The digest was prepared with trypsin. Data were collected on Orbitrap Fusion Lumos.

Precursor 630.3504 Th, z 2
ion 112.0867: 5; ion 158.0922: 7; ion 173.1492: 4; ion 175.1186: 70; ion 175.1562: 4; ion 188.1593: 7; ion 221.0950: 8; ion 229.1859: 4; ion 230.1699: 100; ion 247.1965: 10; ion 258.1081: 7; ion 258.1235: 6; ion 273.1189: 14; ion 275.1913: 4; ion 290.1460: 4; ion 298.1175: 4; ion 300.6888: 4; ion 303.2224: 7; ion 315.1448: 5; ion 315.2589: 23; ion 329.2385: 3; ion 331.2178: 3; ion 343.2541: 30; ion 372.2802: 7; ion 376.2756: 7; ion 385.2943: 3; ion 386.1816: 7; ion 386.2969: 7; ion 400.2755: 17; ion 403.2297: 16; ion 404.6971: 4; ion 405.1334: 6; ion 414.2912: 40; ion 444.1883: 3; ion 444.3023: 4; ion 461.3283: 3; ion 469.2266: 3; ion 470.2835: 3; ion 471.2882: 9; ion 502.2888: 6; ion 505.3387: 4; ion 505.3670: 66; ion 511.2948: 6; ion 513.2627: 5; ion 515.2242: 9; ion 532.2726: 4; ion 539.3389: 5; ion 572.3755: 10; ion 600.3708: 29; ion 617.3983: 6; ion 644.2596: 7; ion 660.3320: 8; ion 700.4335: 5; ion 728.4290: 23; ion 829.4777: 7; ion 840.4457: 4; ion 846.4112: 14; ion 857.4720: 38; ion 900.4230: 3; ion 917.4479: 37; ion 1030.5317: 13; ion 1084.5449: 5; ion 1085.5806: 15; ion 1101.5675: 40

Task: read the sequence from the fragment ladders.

With a charge of 2+, the precursor at m/z 630.3504 amounts to 1258.686 Da as a neutral molecule.

y series, read from the C-terminus, beginning at water plus a proton (19.018):
y1 175.1186: +156.1008 = R
y2 290.1460: +115.0274 = D
y3 403.2297: +113.0837 = L/I
y4 532.2726: +129.0429 = E
y5 660.3320: +128.0594 = Q
y6 846.4112: +186.0792 = W
y7 917.4479: +71.0367 = A
From the last y ion to the intact peptide (MH+): 342.25 = L/I with the terminal +229.16

Starting from a proton (1.007), the b series reads from the N-terminus:
b1 343.2541: +342.2468 = L/I with the terminal +229.16
b2 414.2912: +71.0371 = A
b3 600.3708: +186.0796 = W
b4 728.4290: +128.0582 = Q
b5 857.4720: +129.0430 = E
b7 1085.5806: +228.1086 = a gap that may be D + L/I, or E + V, or M + P (this step gives no order)
Difference between MH+ less water and the last b ion: 156.10 = R

Result: [+229.1629]-IAWQEIDR, 1258.687 Da (calculated). The mass differences alone cannot distinguish L from I.

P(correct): 0.99
Labelled peaks: 112.09 -> Imm-R-NH3, 158.09 -> y1-NH3+, 175.12 -> y1+, 230.17 -> cleaved tag, 258.11 -> QE internal, 258.12 -> y4-NH3++, 273.12 -> y2-NH3+, 290.15 -> y2+, 315.14 -> WQ internal, 315.26 -> a1+, 343.25 -> b1+, 386.18 -> AWQ internal, 386.30 -> a2+, 403.23 -> y3+, 414.29 -> b2+, 444.19 -> WQE internal, 515.22 -> AWQE internal, 532.27 -> y4+, 572.38 -> a3+, 600.37 -> b3+, 660.33 -> y5+, 700.43 -> a4+, 728.43 -> b4+, 829.48 -> a5+, 840.45 -> b5-NH3+, 846.41 -> y6+, 857.47 -> b5+, 900.42 -> y7-NH3+, 917.45 -> y7+, 1085.58 -> b7+